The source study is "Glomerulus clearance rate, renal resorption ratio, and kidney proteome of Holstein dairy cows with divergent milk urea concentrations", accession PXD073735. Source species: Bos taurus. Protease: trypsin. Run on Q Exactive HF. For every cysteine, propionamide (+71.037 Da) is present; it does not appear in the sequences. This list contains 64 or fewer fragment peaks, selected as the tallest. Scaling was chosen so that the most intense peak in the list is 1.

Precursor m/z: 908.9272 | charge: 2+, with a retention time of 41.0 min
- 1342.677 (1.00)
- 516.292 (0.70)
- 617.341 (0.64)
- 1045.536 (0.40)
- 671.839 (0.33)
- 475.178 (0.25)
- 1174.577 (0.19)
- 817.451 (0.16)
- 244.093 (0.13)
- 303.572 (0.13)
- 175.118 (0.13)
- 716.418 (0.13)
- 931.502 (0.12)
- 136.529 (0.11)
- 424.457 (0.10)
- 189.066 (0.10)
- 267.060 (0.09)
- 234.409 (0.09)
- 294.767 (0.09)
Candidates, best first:
1. SSGNEPAENNTVTPMLR [99%]
PTMs: none; Mass error: -1.3 ppm; Matched intensity: 85%; Bond coverage: 9 of 16
Ion assignments: 175.118 [y1] | 516.292 [y4] | 617.341 [y5] | 716.418 [y6] | 817.451 [y7] | 931.502 [y8] | 1045.536 [y9] | 1174.577 [y10] | 1342.677 [y12] | 671.839 [y12²⁺] | 475.178 [b5] | 244.093 [int. NE]